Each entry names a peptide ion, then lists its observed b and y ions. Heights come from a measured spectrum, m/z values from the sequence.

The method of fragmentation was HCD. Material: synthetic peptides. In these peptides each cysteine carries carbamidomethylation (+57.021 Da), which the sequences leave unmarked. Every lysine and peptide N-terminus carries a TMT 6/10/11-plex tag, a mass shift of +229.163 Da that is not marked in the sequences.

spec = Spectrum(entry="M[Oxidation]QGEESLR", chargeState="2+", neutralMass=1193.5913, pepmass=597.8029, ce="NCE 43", mz=[175.119,288.203,375.235,377.206,504.278,562.286,633.320,690.342,691.328,818.400,820.371,907.403], I=[1.000,0.140,0.430,0.060,0.310,0.030,0.040,0.250,0.120,0.250,0.060,0.050], label=["y1","y2","y3","b1","y4","b3","y5","y6","b4","y7","b5","b6"])

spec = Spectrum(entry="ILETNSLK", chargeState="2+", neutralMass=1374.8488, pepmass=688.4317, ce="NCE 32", mz=[343.254,376.276,456.338,489.360,576.392,585.381,686.429,690.435,791.482,800.472,887.504,920.525,1000.588,1033.609], I=[1.000,0.680,0.470,0.220,0.270,0.560,0.210,0.290,0.600,0.200,0.260,0.460,0.220,0.970], label=["b1","y1","b2","y2","y3","b3","b4","y4","y5","b5","b6","y6","b7","y7"])

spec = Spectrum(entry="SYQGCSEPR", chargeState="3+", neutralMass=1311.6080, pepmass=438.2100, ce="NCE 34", mz=[175.119,272.172,324.642,401.214,480.266,488.246,608.324,648.277,665.346,705.298,833.357], I=[0.110,0.510,0.050,0.060,1.000,0.320,0.040,0.180,0.030,0.470,0.050], label=["y1","y2","y5^2+","y3","b2","y4","b3","y5","b4","y6","y7"])

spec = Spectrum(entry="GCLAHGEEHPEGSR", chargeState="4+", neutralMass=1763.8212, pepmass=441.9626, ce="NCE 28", mz=[175.119,273.138,319.172,341.667,378.836,384.705,406.188,407.527,413.216,447.222,448.215,477.737,482.893,499.220,542.258,545.268,560.306,567.750,603.268,610.788,631.344,682.327,768.402,954.466,1083.509], I=[0.080,1.000,0.200,0.050,0.130,0.080,0.050,0.070,0.030,0.190,0.270,0.150,0.030,0.270,0.350,0.380,0.180,0.240,0.030,0.280,0.240,0.020,0.040,0.020,0.060], label=["y1","y5^2+","y3","y6^2+","y10^3+","b5^2+","y7^2+","b9^3+","b6^2+","b2","y4","b7^2+","b11^3+","y9^2+","b8^2+","y5","b3","y10^2+","y11^2+","b9^2+","b4","y6","b5","b7","b8"])

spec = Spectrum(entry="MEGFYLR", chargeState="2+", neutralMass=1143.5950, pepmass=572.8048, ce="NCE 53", mz=[175.119,288.203,361.211,451.266,490.253,547.275,598.335,655.356,694.343,784.399], I=[1.000,0.100,0.390,0.040,0.550,0.820,0.010,0.060,0.130,0.010], label=["y1","y2","b1","y3","b2","b3","y4","y5","b4","y6"])

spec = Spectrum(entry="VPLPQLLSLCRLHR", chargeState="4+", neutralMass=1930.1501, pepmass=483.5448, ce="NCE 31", mz=[175.119,312.178,329.239,371.200,425.262,426.291,427.743,464.935,471.259,527.801,539.375,584.343,648.372,696.898,764.487,877.571], I=[0.150,0.010,0.680,0.030,0.020,0.080,0.030,0.400,0.220,0.520,1.000,0.820,0.440,0.600,0.130,0.010], label=["y1","y2","b1","y5^2+","y3","b2","y6^2+","y11^3+","y7^2+","y8^2+","b3","y9^2+","y10^2+","y11^2+","b5","b6"])

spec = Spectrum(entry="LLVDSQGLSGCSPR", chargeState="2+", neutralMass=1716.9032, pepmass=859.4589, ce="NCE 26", mz=[175.119,272.172,343.254,359.204,456.338,519.234,555.407,576.256,663.288,670.434,757.466,776.372,833.393,885.524,942.546,961.452,1048.484,1055.630,1142.662,1163.511,1199.683,1262.579,1359.714,1375.663,1446.746,1543.799], I=[0.060,0.130,0.630,0.070,0.530,0.020,0.370,0.070,0.120,1.000,0.080,0.040,0.160,0.100,0.090,0.070,0.760,0.100,0.060,0.270,0.020,0.250,0.050,0.280,0.060,0.020], label=["y1","y2","b1","y3","b2","y4","b3","y5","y6","b4","b5","y7","y8","b6","b7","y9","y10","b8","b9","y11","b10","y12","b11","y13","b12","b13"])

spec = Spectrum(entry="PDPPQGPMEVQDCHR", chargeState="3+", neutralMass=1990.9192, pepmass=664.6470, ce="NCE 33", mz=[175.119,312.178,358.151,407.685,442.250,472.209,539.303,586.253,587.235,614.763,636.355,715.294,764.414,775.846,814.362,821.435,943.405,1074.446,1171.498,1228.520], I=[0.170,0.030,0.120,0.050,1.000,0.270,0.400,0.260,0.220,0.180,0.080,0.440,0.300,0.170,0.330,0.460,0.220,0.130,0.090,0.130], label=["y1","y2","y5^2+","y6^2+","b2","y3","b3","y9^2+","y4","y10^2+","b4","y5","b5","y13^2+","y6","b6","y7","y8","y9","y10"])

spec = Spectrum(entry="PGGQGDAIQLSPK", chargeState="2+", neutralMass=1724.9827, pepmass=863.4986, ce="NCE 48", mz=[376.276,384.244,441.266,473.328,560.361,569.324,626.346,643.369,741.373,812.410,925.494,1053.553], I=[0.310,0.210,0.220,0.460,0.070,0.150,0.070,0.030,1.000,0.280,0.060,0.050], label=["y1","b2","b3","y2","y3","b4","b5","y10^2+","b6","b7","b8","b9"])

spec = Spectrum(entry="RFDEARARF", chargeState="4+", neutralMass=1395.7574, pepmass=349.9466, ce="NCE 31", mz=[166.086,193.639,275.166,310.685,322.187,324.687,335.521,375.206,386.271,389.208,393.224,411.233,424.727,432.720,506.254,538.296,648.367,777.409,848.446], I=[0.050,0.090,0.020,0.460,0.040,1.000,0.070,0.400,0.020,0.290,0.220,0.030,0.060,0.290,0.100,0.040,0.020,0.010,0.010], label=["y1","b1^2+","y4^2+","y5^2+","y2","b3^2+","b6^3+","y6^2+","b1","b4^2+","y3","b8^3+","b5^2+","y7^2+","y8^2+","b7^2+","b3","b4","b5"])

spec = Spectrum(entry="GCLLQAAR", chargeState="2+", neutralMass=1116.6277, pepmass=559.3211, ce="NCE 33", mz=[175.119,246.156,287.192,317.193,445.252,447.222,558.336,560.306,671.420,673.390,801.449,831.451,872.486,943.523], I=[1.000,0.060,0.110,0.090,0.080,0.180,0.080,0.460,0.050,0.340,0.260,0.050,0.200,0.160], label=["y1","y2","b1","y3","y4","b2","y5","b3","y6","b4","b5","y7","b6","b7"])

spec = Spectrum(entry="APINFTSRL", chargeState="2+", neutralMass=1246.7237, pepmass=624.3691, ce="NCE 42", mz=[132.102,288.203,301.207,375.235,398.260,476.283,511.344,558.822,623.351,625.387,737.394,772.456,850.478,873.503,947.531,960.535], I=[0.020,0.060,1.000,0.070,0.110,0.040,0.230,0.060,0.050,0.400,0.100,0.080,0.040,0.030,0.260,0.030], label=["y1","y2","b1","y3","b2","y4","b3","b8^2+","y5","b4","y6","b5","y7","b6","y8","b7"])